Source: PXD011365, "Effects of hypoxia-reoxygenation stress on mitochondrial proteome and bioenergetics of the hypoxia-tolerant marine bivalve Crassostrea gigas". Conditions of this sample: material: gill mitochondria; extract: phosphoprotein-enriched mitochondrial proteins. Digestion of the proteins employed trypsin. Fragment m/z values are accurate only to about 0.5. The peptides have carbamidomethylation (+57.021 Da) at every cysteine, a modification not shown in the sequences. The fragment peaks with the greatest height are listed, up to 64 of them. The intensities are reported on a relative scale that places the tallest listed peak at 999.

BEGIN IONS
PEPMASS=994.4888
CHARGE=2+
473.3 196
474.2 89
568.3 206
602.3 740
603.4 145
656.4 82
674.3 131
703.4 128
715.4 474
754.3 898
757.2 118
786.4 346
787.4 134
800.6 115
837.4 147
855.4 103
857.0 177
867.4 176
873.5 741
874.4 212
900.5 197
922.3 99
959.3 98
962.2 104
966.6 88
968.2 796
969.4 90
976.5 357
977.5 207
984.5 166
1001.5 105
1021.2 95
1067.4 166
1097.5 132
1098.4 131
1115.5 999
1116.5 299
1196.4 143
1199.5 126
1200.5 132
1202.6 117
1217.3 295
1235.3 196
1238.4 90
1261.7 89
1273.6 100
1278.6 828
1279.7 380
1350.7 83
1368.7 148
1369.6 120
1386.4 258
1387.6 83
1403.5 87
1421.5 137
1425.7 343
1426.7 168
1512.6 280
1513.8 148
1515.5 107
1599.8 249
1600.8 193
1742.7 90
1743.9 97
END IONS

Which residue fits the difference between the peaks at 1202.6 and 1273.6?
Gap of 71.0 observed, consistent with residue mass 71.0 for alanine (A).

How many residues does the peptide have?
Residue count: 18.

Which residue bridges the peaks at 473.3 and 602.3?
The match is glutamate (E): gap 129.0, residue mass 129.0.

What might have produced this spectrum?
TSSISSFYNQSAIEQVAR [0.99]

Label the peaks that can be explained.
m/z 473.3: y4
m/z 602.3: y5
m/z 715.4: y6
m/z 786.4: y7
m/z 873.5: y8
m/z 1001.5: y9
m/z 1278.6: y11
m/z 1425.7: y12
m/z 1512.6: y13
m/z 1599.8: y14
m/z 800.6: y14^2
m/z 857.0: y15^2
m/z 900.5: y16^2
m/z 1202.6: b11
m/z 1273.6: b12
m/z 1515.5: b14
m/z 1742.7: b16
m/z 984.5: y9-17
m/z 1097.5: b10-18
m/z 1368.7: b13-18
m/z 855.4: b8-18 or y8-18
m/z 1115.5: y10 or b10
m/z 603.4: y5 13C
m/z 787.4: y7 13C
m/z 874.4: y8 13C
m/z 1279.7: y11 13C
m/z 1426.7: y12 13C
m/z 1513.8: y13 13C
m/z 1600.8: y14 13C
m/z 1743.9: b16 13C

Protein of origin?
Protein-serine/threonine kinase (CGI_10025674, K1RCK5), residues 42 to 59 (other genes whose proteins hold it: 1).